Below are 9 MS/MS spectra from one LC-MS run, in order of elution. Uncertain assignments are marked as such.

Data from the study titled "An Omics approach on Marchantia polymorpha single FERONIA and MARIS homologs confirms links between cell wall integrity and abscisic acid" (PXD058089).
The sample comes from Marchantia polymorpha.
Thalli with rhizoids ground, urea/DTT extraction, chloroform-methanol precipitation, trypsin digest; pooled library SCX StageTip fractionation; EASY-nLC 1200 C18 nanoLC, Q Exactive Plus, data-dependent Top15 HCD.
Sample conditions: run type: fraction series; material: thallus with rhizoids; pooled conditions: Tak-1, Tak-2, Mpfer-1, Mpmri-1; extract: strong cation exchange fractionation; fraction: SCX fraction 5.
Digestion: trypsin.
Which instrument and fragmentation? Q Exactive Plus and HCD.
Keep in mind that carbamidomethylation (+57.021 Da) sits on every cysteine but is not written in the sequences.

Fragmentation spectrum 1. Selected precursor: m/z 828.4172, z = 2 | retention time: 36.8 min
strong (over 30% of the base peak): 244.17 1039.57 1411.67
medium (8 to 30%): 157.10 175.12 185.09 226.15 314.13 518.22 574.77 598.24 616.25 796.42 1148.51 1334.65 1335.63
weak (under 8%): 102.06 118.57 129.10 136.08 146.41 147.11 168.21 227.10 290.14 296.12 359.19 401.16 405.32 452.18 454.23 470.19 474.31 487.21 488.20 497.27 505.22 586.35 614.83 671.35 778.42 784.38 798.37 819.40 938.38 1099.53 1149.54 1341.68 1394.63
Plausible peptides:
* SPESSQPQLDVKDPK via the M+1 peak (0.99)
Monoisotopic mass: 1653.8210 Da
Interpreted peaks: 244.17 y2 | 1039.57 y9 | 1411.67 b13 | 314.13 b3 | 185.09 b2 | 616.25 b6 | 226.15 y2-H2O | 157.10 a2 | 598.24 b6-H2O | 129.10 y1-H2O | 401.16 b4 | 586.35 y5 | 671.35 y12(2+) | 102.06 Imm-E | 454.23 internal PQLD | 147.11 y1 | 296.12 b3-H2O | 470.19 b5-H2O | 819.40 precursor-NH3(2+) | 227.10 internal PE | 1394.63 b13-NH3 | 488.20 b5 | 359.19 y3

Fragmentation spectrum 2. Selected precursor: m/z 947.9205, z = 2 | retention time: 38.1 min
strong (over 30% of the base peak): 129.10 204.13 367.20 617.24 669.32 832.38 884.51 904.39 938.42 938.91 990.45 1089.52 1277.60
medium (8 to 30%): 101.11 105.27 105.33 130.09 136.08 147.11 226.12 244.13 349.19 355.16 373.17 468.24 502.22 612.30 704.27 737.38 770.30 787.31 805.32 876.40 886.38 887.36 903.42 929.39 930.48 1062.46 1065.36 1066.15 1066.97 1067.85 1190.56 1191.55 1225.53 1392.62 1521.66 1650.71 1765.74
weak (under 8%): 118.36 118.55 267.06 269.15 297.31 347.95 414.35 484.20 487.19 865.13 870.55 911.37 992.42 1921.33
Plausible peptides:
* KDEEDSTVSAYGGSTYGK via the M+1 peak (0.99)
Monoisotopic mass: 1892.8276 Da
Interpreted peaks: 990.45 y10 | 129.10 y1-H2O | 669.32 y7 | 904.39 b8 | 204.13 y2 | 832.38 y8 | 617.24 b5 | 938.91 precursor-NH3(2+) | 1089.52 y11 | 367.20 y3 | 1277.60 y13 | 938.42 precursor-H2O(2+) | 244.13 b2 | 1225.53 b11 | 903.42 y9 | 1392.62 y14 | 468.24 y4 | 226.12 b2-H2O | 886.38 b8-H2O | 147.11 y1 | 805.32 b7 | 136.08 Imm-Y | 502.22 b4 | 1521.66 y15 | 704.27 b6 | 1062.46 b10 | 373.17 b3 | 130.09 y1-NH3 | 1765.74 y17 | 1650.71 y16 | 612.30 y6 | 101.11 a1 | 1190.56 y12 | 787.31 b7-H2O | 887.36 b8-NH3 | 355.16 b3-H2O | 349.19 y3-H2O | 484.20 b4-H2O

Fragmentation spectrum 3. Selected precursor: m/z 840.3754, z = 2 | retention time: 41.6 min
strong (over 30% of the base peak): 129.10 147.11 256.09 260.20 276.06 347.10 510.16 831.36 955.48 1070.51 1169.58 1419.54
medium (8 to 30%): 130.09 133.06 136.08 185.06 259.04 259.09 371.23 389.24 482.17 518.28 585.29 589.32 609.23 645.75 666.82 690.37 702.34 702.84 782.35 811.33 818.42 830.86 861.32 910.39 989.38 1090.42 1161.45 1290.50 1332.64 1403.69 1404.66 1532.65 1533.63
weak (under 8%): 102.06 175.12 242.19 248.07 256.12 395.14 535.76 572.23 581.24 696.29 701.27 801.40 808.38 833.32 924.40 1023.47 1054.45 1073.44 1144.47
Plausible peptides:
* DCAYVDHQTAEEIK via the M+1 peak (0.99)
Monoisotopic mass: 1677.7305 Da
Interpreted peaks: 347.10 b3 | 147.11 y1 | 1070.51 y9 | 260.20 y2 | 276.06 b2 | 1169.58 y10 | 1419.54 b12 | 955.48 y8 | 510.16 b4 | 129.10 y1-H2O | 831.36 precursor-NH3(2+) | 782.35 y13(2+) | 130.09 y1-NH3 | 702.84 y12(2+) isotope | 690.37 y6 | 1332.64 y11 | 1290.50 b11 | 666.82 y11(2+) | 830.86 precursor-H2O(2+) | 702.34 y12(2+) | 818.42 y7 | 989.38 b8 | 371.23 y3-H2O | 389.24 y3 | 1403.69 y12 | 482.17 a4 | 1532.65 b13 | 589.32 y5 | 518.28 y4 | 609.23 b5 | 861.32 b7 | 1161.45 b10 | 645.75 b11(2+) | 1090.42 b9 | 136.08 Imm-Y | 585.29 y10(2+) | 259.09 internal EE | 581.24 b10(2+) | 801.40 y7-NH3 | 833.32 a7 | 102.06 Imm-E | 572.23 b10-H2O(2+) | 248.07 a2 | 395.14 internal CAY | 242.19 y2-H2O | 535.76 y9(2+) | 701.27 b12-H2O(2+)

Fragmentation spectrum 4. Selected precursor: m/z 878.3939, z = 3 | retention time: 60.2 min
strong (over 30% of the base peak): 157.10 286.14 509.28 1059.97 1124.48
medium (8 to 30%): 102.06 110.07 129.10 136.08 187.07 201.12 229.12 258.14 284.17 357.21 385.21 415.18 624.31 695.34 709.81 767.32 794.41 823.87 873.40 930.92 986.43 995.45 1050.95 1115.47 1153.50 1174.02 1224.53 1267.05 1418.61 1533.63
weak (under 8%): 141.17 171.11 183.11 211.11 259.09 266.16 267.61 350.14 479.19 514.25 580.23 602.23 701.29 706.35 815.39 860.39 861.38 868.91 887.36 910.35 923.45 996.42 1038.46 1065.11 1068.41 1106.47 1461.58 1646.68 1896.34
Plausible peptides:
* VGEVEEEDVIDGHADDEVADGPAHK via the M+1 peak (0.99)
Monoisotopic mass: 2631.1572 Da
Interpreted peaks: 286.14 b3 | 509.28 y5 | 1124.48 y21(2+) | 157.10 b2 | 1059.97 y20(2+) | 1267.05 y24(2+) | 930.92 y18(2+) | 1115.47 y21-H2O(2+) | 995.45 y19(2+) | 187.07 internal GE | 1174.02 y22(2+) | 102.06 Imm-E | 1224.53 y12 | 823.87 y16(2+) | 357.21 a4 | 258.14 a3 | 229.12 internal EV | 284.17 y2 | 695.34 y7 | 415.18 internal GEVE | 767.32 y15(2+) | 385.21 b4 | 110.07 Imm-H | 201.12 internal EV-CO | 1153.50 y11 | 873.40 y17(2+) | 709.81 y14(2+) | 129.10 a2 | 624.31 y6 | 986.43 b9 | 1050.95 y20-H2O(2+) | 794.41 y8 | 1418.61 y14 | 923.45 y9 | 259.09 internal EE | 887.36 b8 | 266.16 y2-H2O | 211.11 internal EV-H2O | 171.11 internal VA | 514.25 b5

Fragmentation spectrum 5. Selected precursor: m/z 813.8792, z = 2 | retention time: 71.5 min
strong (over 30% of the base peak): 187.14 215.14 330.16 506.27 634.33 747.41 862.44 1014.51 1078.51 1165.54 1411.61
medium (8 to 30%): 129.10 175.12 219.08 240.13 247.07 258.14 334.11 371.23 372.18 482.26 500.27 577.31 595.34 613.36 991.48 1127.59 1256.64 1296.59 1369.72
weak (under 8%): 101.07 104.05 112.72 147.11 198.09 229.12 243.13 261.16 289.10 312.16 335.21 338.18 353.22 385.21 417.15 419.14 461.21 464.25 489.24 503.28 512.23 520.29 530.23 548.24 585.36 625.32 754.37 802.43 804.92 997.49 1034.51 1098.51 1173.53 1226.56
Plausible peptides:
* TLDMSSEDLGAPAYR via the M+1 peak (0.99)
Monoisotopic mass: 1624.7403 Da
Interpreted peaks: 187.14 a2 | 330.16 b3 | 506.27 y4 | 634.33 y6 | 1165.54 y11 | 1078.51 y10 | 215.14 b2 | 1411.61 y13 | 747.41 y7 | 862.44 y8 | 240.13 internal APA | 991.48 y9 | 1296.59 y12 | 577.31 y5 | 175.12 y1 | 219.08 internal MS | 247.07 internal DM | 334.11 internal DMS | 489.24 y4-NH3 | 338.18 y2 | 312.16 b3-H2O | 530.23 b5-H2O | 548.24 b5 | 229.12 internal LD | 104.05 Imm-M | 419.14 internal SSED | 461.21 b4

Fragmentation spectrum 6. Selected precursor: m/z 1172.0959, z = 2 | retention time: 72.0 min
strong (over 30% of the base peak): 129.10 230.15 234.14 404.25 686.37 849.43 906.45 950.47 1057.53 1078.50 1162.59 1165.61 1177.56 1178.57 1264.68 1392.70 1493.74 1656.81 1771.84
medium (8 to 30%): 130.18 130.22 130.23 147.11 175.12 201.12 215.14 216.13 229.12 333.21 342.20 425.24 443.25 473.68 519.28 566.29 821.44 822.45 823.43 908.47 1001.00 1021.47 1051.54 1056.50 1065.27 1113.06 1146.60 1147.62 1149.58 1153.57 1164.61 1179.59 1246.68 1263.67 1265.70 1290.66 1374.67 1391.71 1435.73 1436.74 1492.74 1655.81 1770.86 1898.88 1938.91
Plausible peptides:
* VELTKDYTTIVGDGTTQDAVSK via the M+2 peak (0.99)
Monoisotopic mass: 2340.1697 Da
Interpreted peaks: 1078.50 y11 | 1178.57 y12 isotope | 1177.56 y12 | 1162.59 precursor-NH3(2+) | 906.45 y9 | 950.47 b8 | 234.14 y2 | 686.37 b6 | 129.10 y1-H2O | 1493.74 b14 isotope | 404.25 y4 | 1392.70 y14 isotope | 1165.61 b10 isotope | 1264.68 b11 isotope | 849.43 b7 | 230.15 internal TK | 1656.81 y16 isotope | 229.12 b2 | 443.25 b4 | 1164.61 b10 | 1492.74 b14 | 333.21 y3 | 1263.67 b11 | 1391.71 y14 | 342.20 b3 | 1290.66 y13 | 1436.74 b13 isotope | 147.11 y1 | 519.28 y5 | 1435.73 b13 | 1655.81 y16 | 1146.60 b10-H2O | 1770.86 y17 | 1246.68 b11-NH3 | 425.24 b4-H2O | 822.45 a7 isotope | 821.44 a7 | 1051.54 b9 | 201.12 a2 | 1021.47 y10 | 216.13 y2-H2O | 1374.67 y14-NH3 | 1113.06 y21-NH3(2+) | 215.14 internal LT

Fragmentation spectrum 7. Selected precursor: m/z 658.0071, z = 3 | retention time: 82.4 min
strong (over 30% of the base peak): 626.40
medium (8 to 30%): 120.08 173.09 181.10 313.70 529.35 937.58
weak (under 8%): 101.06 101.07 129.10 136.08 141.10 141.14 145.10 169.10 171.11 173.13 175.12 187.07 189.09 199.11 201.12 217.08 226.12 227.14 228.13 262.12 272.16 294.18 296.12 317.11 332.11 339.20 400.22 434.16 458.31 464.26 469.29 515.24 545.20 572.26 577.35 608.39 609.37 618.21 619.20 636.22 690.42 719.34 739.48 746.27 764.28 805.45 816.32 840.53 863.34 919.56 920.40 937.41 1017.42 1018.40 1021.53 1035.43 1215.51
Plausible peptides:
* TAVQN[+0.9840]GFNSDPTIPAGLIR (0.98)
Monoisotopic mass: 1971.0062 Da
Interpreted peaks: 626.40 y6 | 313.70 y6(2+) | 937.58 y9 | 173.09 b2 | 181.10 internal PT-H2O | 120.08 Imm-F | 529.35 y5 | 145.10 a2 | 458.31 y4 | 739.48 y7 | 1035.43 b10 | 228.13 internal VQ | 199.11 internal PT | 175.12 y1 | 272.16 b3 | 840.53 y8 | 469.29 y9(2+) | 171.11 internal AV | 919.56 y9-H2O | 169.10 internal PA | 1215.51 b12-H2O | 400.22 b4 | 609.37 y6-NH3 | 101.07 Imm-Q | 141.10 internal PA-CO | 434.16 internal N[+0.9840]GFN | 339.20 internal IPAG | 920.40 b9 | 719.34 b7 | 515.24 b5 | 226.12 internal PAG | 262.12 internal FN | 1018.40 b10-NH3 | 1017.42 b10-H2O | 572.26 b6 | 317.11 internal NSD

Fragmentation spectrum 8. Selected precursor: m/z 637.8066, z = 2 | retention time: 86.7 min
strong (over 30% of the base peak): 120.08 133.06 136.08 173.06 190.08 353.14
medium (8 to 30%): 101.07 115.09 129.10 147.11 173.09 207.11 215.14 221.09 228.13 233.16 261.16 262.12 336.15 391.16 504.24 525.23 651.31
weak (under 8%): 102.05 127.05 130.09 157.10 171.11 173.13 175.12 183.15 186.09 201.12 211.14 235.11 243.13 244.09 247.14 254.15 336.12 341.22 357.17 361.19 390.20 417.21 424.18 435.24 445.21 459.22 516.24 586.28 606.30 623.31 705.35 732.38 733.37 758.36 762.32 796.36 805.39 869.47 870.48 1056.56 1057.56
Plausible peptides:
* FLENFVTAYGN (0.99)
Monoisotopic mass: 1273.5979 Da; Peptide ends: one end was not made by the enzyme
Interpreted peaks: 133.06 y1 | 136.08 Imm-Y | 173.06 y2-NH3 | 190.08 y2 | 353.14 y3 | 120.08 Imm-F | 233.16 a2 | 525.23 y5 | 504.24 b4 | 221.09 internal YG | 261.16 b2 | 651.31 b5 | 336.15 internal TAY | 173.09 internal TA | 262.12 internal NF | 207.11 internal AY-CO | 391.16 internal ENF | 215.14 internal LE-CO | 336.12 y3-NH3 | 235.11 internal AY | 102.05 Imm-E | 361.19 internal NFV | 244.09 internal EN | 201.12 internal VT | 357.17 internal LEN | 424.18 y4 | 243.13 internal LE | 623.31 a5 | 247.14 internal FV | 390.20 b3 | 173.13 internal VT-CO

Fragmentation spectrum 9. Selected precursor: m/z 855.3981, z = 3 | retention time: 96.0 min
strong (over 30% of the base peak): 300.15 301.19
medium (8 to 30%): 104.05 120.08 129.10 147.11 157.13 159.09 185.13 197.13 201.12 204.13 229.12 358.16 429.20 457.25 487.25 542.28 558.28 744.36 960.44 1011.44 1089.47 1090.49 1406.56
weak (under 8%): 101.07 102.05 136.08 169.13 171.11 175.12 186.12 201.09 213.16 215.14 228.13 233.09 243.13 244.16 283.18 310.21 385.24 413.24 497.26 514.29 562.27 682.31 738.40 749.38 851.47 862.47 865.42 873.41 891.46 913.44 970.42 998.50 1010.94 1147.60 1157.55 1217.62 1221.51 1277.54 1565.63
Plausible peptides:
* ALDLEPVIM[+15.9949]SAGEMESEWAGEPGK via the M+2 peak (0.60)
* ALDLEPVIMSAGEM[+15.9949]ESEWAGEPGK via the M+2 peak (0.40)
Interpreted peaks under the best match: 301.19 y3 | 300.15 b3 | 159.09 Imm-W | 744.36 y7 | 157.13 a2 | 147.11 y1 | 960.44 y9 | 542.28 b5 | 229.12 internal LD | 487.25 y5 | 558.28 y6 | 204.13 y2 | 185.13 b2 | 201.12 internal LD-CO | 197.13 internal PV | 1089.47 y10 | 457.25 internal PVIM[+15.9949] | 104.05 Imm-M | 358.16 internal DLE | 1406.56 y13 | 1011.44 y19(2+) isotope | 129.10 y1-H2O | 310.21 internal PVI | 514.29 a5 | 413.24 b4 | 873.41 y8 | 283.18 y3-H2O | 1010.94 y19(2+) | 215.14 internal LE-CO | 213.16 internal VI | 243.13 internal LE | 102.05 Imm-E | 738.40 b7 | 186.12 y2-H2O | 851.47 b8 | 169.13 internal PV-CO | 385.24 a4